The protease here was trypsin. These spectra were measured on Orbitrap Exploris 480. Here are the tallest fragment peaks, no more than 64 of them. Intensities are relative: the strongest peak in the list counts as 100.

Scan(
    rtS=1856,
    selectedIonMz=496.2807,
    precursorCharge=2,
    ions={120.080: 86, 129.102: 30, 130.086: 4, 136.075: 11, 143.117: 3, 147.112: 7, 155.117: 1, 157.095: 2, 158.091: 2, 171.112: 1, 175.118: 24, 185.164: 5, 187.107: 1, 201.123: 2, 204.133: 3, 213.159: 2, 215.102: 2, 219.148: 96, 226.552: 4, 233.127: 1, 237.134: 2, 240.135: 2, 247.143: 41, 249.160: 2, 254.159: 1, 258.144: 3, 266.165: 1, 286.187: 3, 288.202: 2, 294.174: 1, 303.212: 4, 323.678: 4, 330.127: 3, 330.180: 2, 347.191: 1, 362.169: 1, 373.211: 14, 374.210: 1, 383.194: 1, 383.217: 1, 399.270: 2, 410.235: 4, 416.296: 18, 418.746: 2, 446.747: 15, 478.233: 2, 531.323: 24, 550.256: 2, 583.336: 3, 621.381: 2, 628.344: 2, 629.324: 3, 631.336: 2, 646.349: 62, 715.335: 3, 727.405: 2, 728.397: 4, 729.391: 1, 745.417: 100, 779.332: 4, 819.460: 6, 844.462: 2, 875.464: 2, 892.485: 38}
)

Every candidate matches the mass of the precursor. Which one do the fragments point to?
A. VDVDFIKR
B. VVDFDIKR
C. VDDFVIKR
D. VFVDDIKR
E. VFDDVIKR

Option: D; peptide: VFVDDIKR. The b and y ions that match come to 6 for A, 7 for B, 7 for C, 12 for D and 9 for E.

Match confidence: firm
Fragment matches: 120.080 is Imm-F | 158.091 is y_1-NH3 | 175.118 is y_1 | 187.107 is int. VD-CO | 215.102 is int. VD | 219.148 is a_2 | 247.143 is b_2 | 266.165 is y_4++ | 286.187 is y_2-NH3 | 303.212 is y_2 | 323.678 is y_5++ | 330.127 is int. VDD | 362.169 is int. FVD | 373.211 is y_6++ | 399.270 is y_3-NH3 | 416.296 is y_3 | 446.747 is y_7++ | 531.323 is y_4 | 628.344 is y_5-H2O | 629.324 is y_5-NH3 | 646.349 is y_5 | 727.405 is y_6-H2O | 728.397 is y_6-NH3 | 745.417 is y_6 | 875.464 is y_7-NH3 | 892.485 is y_7